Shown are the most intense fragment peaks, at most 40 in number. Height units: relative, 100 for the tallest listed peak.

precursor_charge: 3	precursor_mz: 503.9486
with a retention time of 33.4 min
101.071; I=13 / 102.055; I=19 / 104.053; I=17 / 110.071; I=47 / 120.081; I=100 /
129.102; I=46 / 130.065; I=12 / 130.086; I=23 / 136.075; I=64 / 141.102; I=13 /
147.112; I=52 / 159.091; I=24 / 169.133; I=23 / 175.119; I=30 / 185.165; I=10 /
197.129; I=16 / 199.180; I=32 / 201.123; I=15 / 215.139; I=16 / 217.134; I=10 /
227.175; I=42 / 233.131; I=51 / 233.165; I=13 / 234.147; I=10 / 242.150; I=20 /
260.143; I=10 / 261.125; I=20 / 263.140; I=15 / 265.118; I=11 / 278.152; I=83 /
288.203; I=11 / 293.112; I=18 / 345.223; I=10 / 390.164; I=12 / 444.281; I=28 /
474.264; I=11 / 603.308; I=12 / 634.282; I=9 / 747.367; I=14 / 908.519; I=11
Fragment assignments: 147.112 -> y1 | 234.147 -> y2 | 444.281 -> y4 | 908.519 -> y8 | 197.129 -> b2 | 129.102 -> y1-H2O | 130.086 -> y1-NH3 | 169.133 -> a2 | 390.164 -> internal PYE | 102.055 -> E immonium | 110.071 -> H immonium | 136.075 -> Y immonium
Interpretation: VPYEIVEVHPLSK
Match probability: 90%
PTMs: none
Theoretical neutral mass: 1508.8239 Da
Cleavages seen: 5 of 12
Protein match: GST N-terminal domain-containing protein (PCOR1329_LOCUS80843, A0ABN9XXV4)
Position in protein: 62-74
Neutral mass: 1508.824 Da
Stretches of unproven order: V1-P2, Y3-I5, V6-H9, P10-L11

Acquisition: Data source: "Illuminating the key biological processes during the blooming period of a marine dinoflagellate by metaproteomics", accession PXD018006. The biological material was derived from Prorocentrum donghaiense. Conditions of this sample: material: cells (field phytoplankton); setting: coastal sea, dinoflagellate bloom area; extract: tryptic peptides, high-pH reversed-phase fraction. Proteolysis: trypsin. Instrument used: Q Exactive HF. Fragmentation used: HCD.